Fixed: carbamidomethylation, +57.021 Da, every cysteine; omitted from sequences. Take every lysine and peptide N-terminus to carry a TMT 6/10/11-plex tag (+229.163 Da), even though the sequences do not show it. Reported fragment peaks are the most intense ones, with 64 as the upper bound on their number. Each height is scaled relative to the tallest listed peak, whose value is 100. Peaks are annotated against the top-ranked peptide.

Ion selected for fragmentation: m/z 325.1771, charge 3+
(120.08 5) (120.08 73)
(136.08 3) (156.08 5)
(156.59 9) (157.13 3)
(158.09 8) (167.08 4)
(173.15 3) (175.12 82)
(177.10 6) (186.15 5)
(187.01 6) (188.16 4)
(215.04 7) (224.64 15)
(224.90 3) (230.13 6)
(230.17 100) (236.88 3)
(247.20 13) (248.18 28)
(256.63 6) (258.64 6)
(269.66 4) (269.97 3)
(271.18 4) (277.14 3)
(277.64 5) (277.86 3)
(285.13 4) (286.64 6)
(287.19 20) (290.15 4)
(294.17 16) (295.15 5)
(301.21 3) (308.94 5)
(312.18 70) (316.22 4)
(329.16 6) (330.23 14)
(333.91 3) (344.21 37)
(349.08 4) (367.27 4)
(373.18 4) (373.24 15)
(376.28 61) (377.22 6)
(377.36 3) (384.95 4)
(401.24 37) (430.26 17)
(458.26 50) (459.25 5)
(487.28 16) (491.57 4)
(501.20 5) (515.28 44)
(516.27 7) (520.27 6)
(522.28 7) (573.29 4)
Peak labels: 120.08 [imm F] | 156.59 [y2++] | 158.09 [y1-NH3] | 175.12 [y1] | 230.13 [y3++] | 230.17 [tag ion] | 258.64 [y4++] | 285.13 [int(FH)] | 287.19 [b1] | 294.17 [y2-H2O] | 295.15 [y2-NH3] | 312.18 [y2] | 316.22 [a2] | 344.21 [b2] | 373.24 [a3] | 401.24 [b3] | 430.26 [a4] | 458.26 [b4] | 487.28 [a5] | 515.28 [b5] | 516.27 [y4] | 573.29 [y5]
Peptide: GGGGGFHR, secure
Precursor error: +0.2 ppm; Intensity explained: 68%; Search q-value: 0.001; Source protein: Splicing factor, proline- and glutamine-rich (SFPQ, P23246); Species: Homo sapiens; Residues the ladder does not order: none

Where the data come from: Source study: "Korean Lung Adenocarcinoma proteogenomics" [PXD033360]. In terms of species, the sample is from Homo sapiens. The sample: material: lung tissue; clinical group: never-smoker lung adenocarcinoma without EGFR or ALK alteration; extract: tryptic peptides, high-pH reversed-phase fraction, global proteome; fraction: 7. The protein sample was treated with trypsin for digestion. Precursors were fragmented using HCD; instrument: Q Exactive.